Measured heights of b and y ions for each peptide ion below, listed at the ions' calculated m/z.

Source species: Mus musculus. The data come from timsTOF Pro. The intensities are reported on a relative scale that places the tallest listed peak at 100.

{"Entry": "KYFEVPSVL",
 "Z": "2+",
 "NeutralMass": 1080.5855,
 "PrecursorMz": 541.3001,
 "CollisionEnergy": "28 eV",
 "x": [318.202,415.255,439.234,514.324,568.277,667.345,764.398,851.430,950.498,953.498],
 "h": [27,17,17,23,23,100,17,42,43,14],
 "annotation": ["y3","y4","b3","y5","b4","b5","b6","b7","b8","y8"]}

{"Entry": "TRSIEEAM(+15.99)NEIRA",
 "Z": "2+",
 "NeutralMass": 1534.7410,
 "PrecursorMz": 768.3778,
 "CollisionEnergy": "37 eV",
 "x": [345.188,359.240,587.315,602.326,716.357,787.394,820.398,949.441,1048.473],
 "h": [14,58,100,11,67,28,68,73,49],
 "annotation": ["b3","y3","b5","y5","b6","b7","y7","y8","b9"]}

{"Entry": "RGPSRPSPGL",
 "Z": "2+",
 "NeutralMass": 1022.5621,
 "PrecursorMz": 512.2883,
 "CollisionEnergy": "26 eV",
 "x": [373.208,398.215,470.261,554.316,626.362,713.394,810.447,867.468],
 "h": [100,47,57,42,41,35,44,72],
 "annotation": ["y4","b4","y5","b5","y6","y7","y8","y9"]}

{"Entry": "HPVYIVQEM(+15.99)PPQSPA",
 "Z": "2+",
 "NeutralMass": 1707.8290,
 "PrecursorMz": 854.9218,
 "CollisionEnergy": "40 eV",
 "x": [499.251,596.304,610.335,709.403,743.339,837.462,966.504,1000.440],
 "h": [51,100,59,58,30,55,52,37],
 "annotation": ["y5","y6","b5","b6","y7","b7","b8","y9"]}

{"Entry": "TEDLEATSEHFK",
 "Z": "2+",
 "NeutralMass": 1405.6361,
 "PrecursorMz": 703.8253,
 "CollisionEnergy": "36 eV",
 "x": [346.124,431.240,459.209,560.283,588.251,647.315,659.288,748.362,760.336,819.400,847.368,948.442,976.411,1061.526],
 "h": [100,16,17,15,34,31,13,31,19,62,17,41,3,32],
 "annotation": ["b3","y3","b4","y4","b5","y5","b6","y6","b7","y7","b8","y8","b9","y9"]}

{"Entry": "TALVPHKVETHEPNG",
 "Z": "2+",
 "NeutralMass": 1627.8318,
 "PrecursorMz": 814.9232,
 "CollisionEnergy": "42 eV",
 "x": [385.245,553.237,654.284,783.327,846.520,882.395,975.562],
 "h": [42,50,37,65,97,100,77],
 "annotation": ["b4","y5","y6","y7","b8","y8","b9"]}

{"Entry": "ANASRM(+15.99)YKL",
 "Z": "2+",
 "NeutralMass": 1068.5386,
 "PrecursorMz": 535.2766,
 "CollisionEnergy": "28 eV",
 "x": [500.258,570.296,647.293,810.356,813.429,884.466,938.451,998.509],
 "h": [100,93,71,98,11,61,35,79],
 "annotation": ["b5","y4","b6","b7","y6","y7","b8","y8"]}

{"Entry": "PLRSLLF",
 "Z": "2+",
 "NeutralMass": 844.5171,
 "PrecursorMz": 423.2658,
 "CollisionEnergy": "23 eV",
 "x": [367.245,454.277,567.361,635.388,680.445,748.472],
 "h": [47,74,100,27,99,76],
 "annotation": ["b3","b4","b5","y5","b6","y6"]}

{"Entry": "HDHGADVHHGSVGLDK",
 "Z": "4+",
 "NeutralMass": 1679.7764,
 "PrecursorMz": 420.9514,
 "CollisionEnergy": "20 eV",
 "x": [317.122,338.187,366.657,375.224,390.152,406.717,432.245,435.186,447.173,475.246,518.211,524.780,531.314,532.226,575.742,582.294,617.812,618.346,625.276,633.238,646.323,653.787,675.367,732.306,812.426,869.365,949.485],
 "h": [58,6,23,29,20,70,72,56,44,47,17,61,25,57,64,94,83,27,39,40,53,100,74,74,53,23,26],
 "annotation": ["b6^2","y7^2","b7^2","y3","b3","y8^2","y4","b8^2","b4","y9^2","b5","y10^2","y5","b10^2","b11^2","y11^2","y12^2","y6","b12^2","b6","y13^2","b13^2","y7","b7","y8","b8","y9"]}

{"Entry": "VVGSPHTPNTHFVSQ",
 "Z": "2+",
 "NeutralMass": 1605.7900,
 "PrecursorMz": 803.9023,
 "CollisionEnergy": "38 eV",
 "x": [333.177,343.198,440.250,577.309,678.357,889.453,929.448,1030.495],
 "h": [53,100,68,86,73,93,31,73],
 "annotation": ["y3","b4","b5","b6","b7","b9","y8","y9"]}

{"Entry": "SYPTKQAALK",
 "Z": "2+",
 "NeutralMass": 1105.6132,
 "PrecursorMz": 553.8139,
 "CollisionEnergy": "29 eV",
 "x": [331.234,402.271,449.203,530.330,577.298,658.425,705.357,759.472,776.394,847.431,856.525,960.515],
 "h": [39,25,29,28,14,51,14,28,34,19,100,21],
 "annotation": ["y3","y4","b4","y5","b5","y6","b6","y7","b7","b8","y8","b9"]}

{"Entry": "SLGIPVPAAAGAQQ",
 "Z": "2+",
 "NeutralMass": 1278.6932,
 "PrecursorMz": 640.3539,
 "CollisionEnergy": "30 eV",
 "x": [346.172,371.229,403.194,468.282,474.231,545.268,567.350,616.305,664.403,713.358,735.440,806.477,812.426,877.514,909.479,934.536,1005.573,1022.563,1079.584],
 "h": [18,35,43,37,14,16,63,17,14,100,10,11,12,4,39,11,14,8,21],
 "annotation": ["y3","b4","y4","b5","y5","y6","b6","y7","b7","y8","b8","b9","y9","b10","y10","b11","b12","y11","y12"]}

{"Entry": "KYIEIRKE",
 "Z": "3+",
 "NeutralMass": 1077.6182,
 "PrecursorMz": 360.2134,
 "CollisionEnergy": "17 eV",
 "x": [337.695,394.237,402.242,405.250,432.257,466.290,475.769,534.292,545.341,674.383,787.467,803.477],
 "h": [25,33,18,22,25,27,100,24,30,60,36,11],
 "annotation": ["y5^2","y6^2","b6^2","b3","y3","b7^2","y7^2","b4","y4","y5","y6","b6"]}